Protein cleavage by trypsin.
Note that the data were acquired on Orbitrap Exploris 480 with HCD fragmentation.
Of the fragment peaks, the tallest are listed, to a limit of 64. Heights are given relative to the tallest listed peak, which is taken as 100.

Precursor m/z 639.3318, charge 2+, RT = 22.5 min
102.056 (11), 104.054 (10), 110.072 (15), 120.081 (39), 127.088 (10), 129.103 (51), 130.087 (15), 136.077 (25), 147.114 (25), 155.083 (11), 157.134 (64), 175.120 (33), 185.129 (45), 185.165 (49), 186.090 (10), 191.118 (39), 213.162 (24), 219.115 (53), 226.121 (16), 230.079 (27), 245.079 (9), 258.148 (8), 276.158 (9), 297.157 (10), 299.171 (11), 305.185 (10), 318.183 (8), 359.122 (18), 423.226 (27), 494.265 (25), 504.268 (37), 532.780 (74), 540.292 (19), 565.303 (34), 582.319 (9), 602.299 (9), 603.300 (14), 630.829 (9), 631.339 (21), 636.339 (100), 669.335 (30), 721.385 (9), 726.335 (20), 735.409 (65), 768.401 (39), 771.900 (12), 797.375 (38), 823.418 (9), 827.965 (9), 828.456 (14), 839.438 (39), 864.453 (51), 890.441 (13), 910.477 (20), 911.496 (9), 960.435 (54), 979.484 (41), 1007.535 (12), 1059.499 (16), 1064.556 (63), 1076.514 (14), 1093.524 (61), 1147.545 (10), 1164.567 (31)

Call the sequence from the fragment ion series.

Precursor m/z 639.3318, charge 2+, neutral mass 1276.649 Da.

y-ion series, C-terminus onward, starting at 19.018 (water plus a proton):
y1 147.114: +128.096 = K
y2 276.158: +129.044 = E
y3 423.226: +147.068 = F
y4 494.265: +71.039 = A
y5 565.303: +71.038 = A
y6 636.339: +71.036 = A
y7 735.409: +99.070 = V
y8 864.453: +129.044 = E
y9 979.484: +115.031 = D
y10 1093.524: +114.040 = N
y11 1164.567: +71.043 = A
Taking the last y ion from MH+ leaves 113.09 = L/I

The b ladder begins at 1.007 (a proton) and is read from the N-terminus:
b2 185.129: +184.122 = a mass that would fit A + L/I
b3 299.171: +114.042 = N

The matching sequence is LANDEVAAAFEK, which has a calculated mass of 1276.630 Da. The steps do not tell L from I, so the letters chosen there are not shown by the ladders.

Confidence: high
Ion assignments:
| m/z | ion |
|---|---|
| 636.339 | y(6) |
| 735.409 | y(7) |
| 157.134 | a(2) |
| 1093.524 | y(10) |
| 864.453 | y(8) |
| 129.103 | y(1)-H2O |
| 185.129 | b(2) |
| 979.484 | y(9) |
| 120.081 | F immonium |
| 565.303 | y(5) |
| 1164.567 | y(11) |
| 423.226 | y(3) |
| 494.265 | y(4) |
| 147.114 | y(1) |
| 359.122 | internal-NDE |
| 130.087 | y(1)-NH3 |
| 102.056 | E immonium |
| 299.171 | b(3) |
| 1147.545 | y(11)-NH3 |
| 276.158 | y(2) |
| 258.148 | y(2)-H2O |
Apparently also in the isolation window: AFVYAYEESAK/2 at m/z 639.31, with b(2) 219.115, y(3) 305.185, b(3) 318.183, y(6) 726.335, y(7) 797.375, y(8) 960.435